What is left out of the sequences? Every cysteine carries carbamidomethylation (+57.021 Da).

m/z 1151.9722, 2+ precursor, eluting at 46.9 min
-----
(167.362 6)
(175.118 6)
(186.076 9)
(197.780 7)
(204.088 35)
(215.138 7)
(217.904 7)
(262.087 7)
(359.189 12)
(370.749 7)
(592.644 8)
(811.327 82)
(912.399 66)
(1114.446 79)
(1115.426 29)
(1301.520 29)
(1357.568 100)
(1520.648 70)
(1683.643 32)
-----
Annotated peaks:
175.12 y1 +R
811.33 y6
912.40 y7 +T
1114.45 y9 +SD
1357.57 y11 +GW
1683.64 y13 +YY
359.19 b4
215.14 internal IT
Putative IDs:
1) GSITCTYYGWSDTPSCYER (very likely)
Modified residues: only the fixed ones
Calculated monoisotopic mass: 2301.9307 Da
Backbone bonds with an ion: 7 of 18
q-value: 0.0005

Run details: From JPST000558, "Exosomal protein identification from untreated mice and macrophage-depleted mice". The sample was obtained from Mus musculus. The study asks which proteins on plasma-derived exosomes may relate to exosome clearance, which is delayed in mice lacking macrophages. Exosomes from the plasma of macrophage-depleted mice and of untreated control mice were compared by proteomics, with three samples per group. Experimental condition: material: plasma-derived exosomes; treatment: untreated. The protein sample was treated with trypsin for digestion. Instrument for these spectra: Q Exactive.